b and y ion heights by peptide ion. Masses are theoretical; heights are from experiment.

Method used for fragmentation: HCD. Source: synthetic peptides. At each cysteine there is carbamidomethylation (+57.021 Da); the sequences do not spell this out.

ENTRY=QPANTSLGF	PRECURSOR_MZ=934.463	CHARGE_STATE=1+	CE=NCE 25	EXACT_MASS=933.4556
|Ion m/z|intensity|Annotation|
|---|---|---|
|223.108|10|y(2)|
|226.119|14|b(2)|
|297.156|28|b(3)|
|336.192|9|y(3)|
|411.199|35|b(4)|
|423.224|19|y(4)|
|512.246|55|b(5)|
|524.271|27|y(5)|
|599.278|50|b(6)|
|638.314|25|y(6)|
|709.352|20|y(7)|
|712.362|100|b(7)|
|769.384|64|b(8)|
|806.404|51|y(8)|
//

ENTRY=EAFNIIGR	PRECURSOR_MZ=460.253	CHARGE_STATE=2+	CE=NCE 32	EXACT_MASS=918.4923
|Ion m/z|intensity|Annotation|
|---|---|---|
|175.119|17|y(1)|
|201.087|22|b(2)|
|229.658|1|y(4)^2+|
|232.140|84|y(2)|
|345.224|100|y(3)|
|348.155|2|b(3)|
|360.214|3|y(6)^2+|
|458.309|58|y(4)|
|462.198|2|b(4)|
|572.352|80|y(5)|
|575.282|1|b(5)|
|719.420|59|y(6)|
|790.457|8|y(7)|
//

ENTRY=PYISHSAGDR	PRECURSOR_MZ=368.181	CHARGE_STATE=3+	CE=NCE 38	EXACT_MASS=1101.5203
|Ion m/z|intensity|Annotation|
|---|---|---|
|175.119|64|y(1)|
|261.123|20|b(2)|
|321.651|23|y(6)^2+|
|347.167|17|y(3)|
|365.167|11|y(7)^2+|
|374.207|4|b(3)|
|418.204|40|y(4)|
|505.237|100|y(5)|
|642.295|15|y(6)|
|729.327|42|y(7)|
|842.411|3|y(8)|
//

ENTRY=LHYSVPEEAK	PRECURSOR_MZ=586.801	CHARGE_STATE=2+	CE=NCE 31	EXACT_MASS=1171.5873
|Ion m/z|intensity|Annotation|
|---|---|---|
|147.113|32|y(1)|
|218.150|20|y(2)|
|251.150|100|b(2)|
|347.193|7|y(3)|
|414.214|21|b(3)|
|501.246|7|b(4)|
|530.259|52|y(9)^2+|
|573.288|48|y(5)|
|600.314|8|b(5)|
|672.356|9|y(6)|
|759.388|25|y(7)|
|922.452|65|y(8)|
//

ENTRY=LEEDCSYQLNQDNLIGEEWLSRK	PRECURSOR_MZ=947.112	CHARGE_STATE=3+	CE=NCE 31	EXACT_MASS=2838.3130
|Ion m/z|intensity|Annotation|
|---|---|---|
|147.113|4|y(1)|
|243.134|45|b(2)|
|303.214|3|y(2)|
|372.177|7|b(3)|
|390.246|14|y(3)|
|474.251|3|y(7)^2+|
|487.203|9|b(4)|
|502.762|13|y(8)^2+|
|503.330|6|y(4)|
|559.304|6|y(9)^2+|
|672.867|7|y(11)^2+|
|689.409|16|y(5)|
|730.381|5|y(12)^2+|
|794.410|7|y(13)^2+|
|818.452|14|y(6)|
|851.431|20|y(14)^2+|
|907.973|14|y(15)^2+|
|947.495|100|y(7)|
|972.003|14|y(16)^2+|
|1004.516|68|y(8)|
|1025.388|3|b(8)|
|1053.534|16|y(17)^2+|
|1097.050|13|y(18)^2+|
|1117.600|21|y(9)|
|1138.472|4|b(9)|
|1177.066|11|y(19)^2+|
|1230.684|6|y(10)|
|1234.579|13|y(20)^2+|
|1299.100|18|y(21)^2+|
|1344.727|12|y(11)|
|1363.622|3|y(22)^2+|
|1459.754|9|y(12)|
|1587.812|4|y(13)|
|1701.855|5|y(14)|
//

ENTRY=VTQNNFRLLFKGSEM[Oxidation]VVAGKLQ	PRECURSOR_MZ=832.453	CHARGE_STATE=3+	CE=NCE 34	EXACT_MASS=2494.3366
|Ion m/z|intensity|Annotation|
|---|---|---|
|147.076|100|y(1)|
|201.123|26|b(2)|
|260.160|23|y(2)|
|329.182|6|b(3)|
|443.225|7|b(4)|
|445.277|11|y(4)|
|487.264|11|b(8)^2+|
|543.806|8|b(9)^2+|
|615.382|7|y(6)|
|681.388|6|b(11)^2+|
|709.899|12|b(12)^2+|
|817.936|11|b(14)^2+|
|818.461|16|y(15)^2+|
|860.437|17|b(7)|
|891.454|17|b(15)^2+|
|940.988|15|b(16)^2+|
|973.521|15|b(8)|
|990.522|12|b(17)^2+|
|990.529|12|y(9)|
|1054.552|11|b(19)^2+|
|1086.605|54|b(9)|
|1233.674|42|b(10)|
|1361.769|16|b(11)|
//

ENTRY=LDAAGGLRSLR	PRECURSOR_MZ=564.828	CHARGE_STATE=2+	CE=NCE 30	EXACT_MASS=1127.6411
|Ion m/z|intensity|Annotation|
|---|---|---|
|175.119|11|y(1)|
|229.118|6|b(2)|
|288.203|1|y(2)|
|300.155|5|b(3)|
|351.224|1|y(6)^2+|
|375.235|2|y(3)|
|379.735|1|y(7)^2+|
|415.254|2|y(8)^2+|
|428.214|1|b(5)|
|450.772|100|y(9)^2+|
|508.286|4|y(10)^2+|
|754.421|1|b(8)|
|758.463|1|y(7)|
|841.453|1|b(9)|
|900.537|1|y(9)|
|954.537|6|b(10)|
//

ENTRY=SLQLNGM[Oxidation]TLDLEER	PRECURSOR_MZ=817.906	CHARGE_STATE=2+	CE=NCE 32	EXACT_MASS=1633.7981
|Ion m/z|intensity|Annotation|
|---|---|---|
|175.119|54|y(1)|
|201.123|71|b(2)|
|304.162|53|y(2)|
|329.182|100|b(3)|
|433.204|32|y(3)|
|442.266|18|b(4)|
|546.288|70|y(4)|
|661.315|60|y(5)|
|774.390|45|y(13)^2+|
|774.399|45|y(6)|
|875.447|80|y(7)|
|1022.482|22|y(8)|
|1079.504|68|y(9)|
|1193.547|89|y(10)|
|1306.631|57|y(11)|
//